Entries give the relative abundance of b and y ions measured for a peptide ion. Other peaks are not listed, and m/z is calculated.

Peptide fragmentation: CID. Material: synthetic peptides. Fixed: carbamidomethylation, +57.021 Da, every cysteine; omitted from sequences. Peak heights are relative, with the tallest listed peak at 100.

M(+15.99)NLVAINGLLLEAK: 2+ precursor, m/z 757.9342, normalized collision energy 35
<peaks>
1041.630 100% [y10]
1140.699 62% [y11]
375.170 42% [b3]
857.509 42% [y8]
970.593 36% [y9]
474.238 33% [b4]
262.086 20% [b2]
658.359 16% [b6]
743.466 14% [y7]
545.275 12% [b5]
347.193 11% [y3]
460.277 10% [y4]
573.361 10% [y5]
1168.676 9% [b11]
1055.592 8% [b10]
1253.783 7% [y12]
1297.718 6% [b12]
429.258 4% [y8++]
627.395 3% [y12++]
772.402 3% [b7]
942.508 3% [b9]
218.150 2% [y2]
686.445 2% [y6]
1368.755 2% [b13]
829.424 1% [b8]
</peaks>

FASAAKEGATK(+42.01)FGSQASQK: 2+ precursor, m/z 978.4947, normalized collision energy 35
<peaks>
1251.633 100% [y12]
705.357 58% [b7]
1380.675 55% [y13]
852.421 47% [y8]
1123.574 44% [y10]
1022.527 29% [y9]
833.415 24% [b9]
1104.568 22% [b11]
869.442 20% [y17++]
1508.770 20% [y14]
754.889 18% [y14++]
934.463 15% [b10]
1194.611 15% [y11]
790.407 14% [y15++]
825.926 12% [y16++]
648.331 9% [y6]
1308.658 9% [b13]
1579.807 9% [y15]
362.203 8% [y3]
448.219 7% [b5]
576.314 7% [b6]
1395.690 7% [b14]
1523.749 7% [b15]
1594.786 7% [b16]
1681.818 7% [b17]
433.241 6% [y4]
762.378 6% [b8]
905.442 5% [b18++]
561.299 4% [y5]
797.897 4% [b16++]
904.961 4% [y18++]
690.841 3% [y13++]
841.413 3% [b17++]
377.182 2% [b4]
698.349 1% [b14++]
1809.877 1% [b18]
</peaks>

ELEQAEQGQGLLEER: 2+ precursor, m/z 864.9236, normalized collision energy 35
<peaks>
901.474 100% [y8]
716.394 87% [y6]
1029.532 67% [y9]
546.288 66% [y4]
1158.575 57% [y10]
433.204 46% [y3]
1013.453 32% [b9]
1229.612 31% [y11]
828.373 30% [b7]
1296.643 30% [b12]
1183.559 27% [b11]
743.860 26% [y13++]
304.162 20% [y2]
700.315 20% [b6]
844.452 20% [y7]
679.339 19% [y12++]
1425.686 18% [b13]
571.272 13% [b5]
659.372 13% [y5]
1357.671 10% [y12]
1554.728 9% [b14]
885.395 8% [b8]
1070.475 6% [b10]
372.177 3% [b3]
500.235 3% [b4]
1486.713 3% [y13]
800.402 2% [y14++]
615.310 1% [y11++]
</peaks>

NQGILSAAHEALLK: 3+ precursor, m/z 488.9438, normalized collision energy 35
<peaks>
611.861 100% [y12++]
526.809 22% [y10++]
243.109 8% [b2]
470.267 8% [y9++]
583.351 6% [y11++]
413.214 2% [b4]
426.751 2% [y8++]
613.330 2% [b6]
675.891 2% [y13++]
300.130 1% [b3]
</peaks>

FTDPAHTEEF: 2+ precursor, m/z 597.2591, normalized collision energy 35
<peaks>
514.720 100% [b9++]
523.725 51% [y9++]
830.368 50% [y7]
899.389 35% [b8]
945.395 33% [y8]
1028.432 33% [b9]
249.123 19% [b2]
364.150 14% [b3]
450.198 13% [b8++]
532.240 12% [b5]
669.299 12% [b6]
461.203 8% [b4]
1046.443 7% [y9]
295.129 6% [y2]
525.219 6% [y4]
662.278 6% [y5]
335.153 4% [b6++]
385.677 4% [b7++]
770.347 4% [b7]
424.171 3% [y3]
473.201 3% [y8++]
415.688 2% [y7++]
</peaks>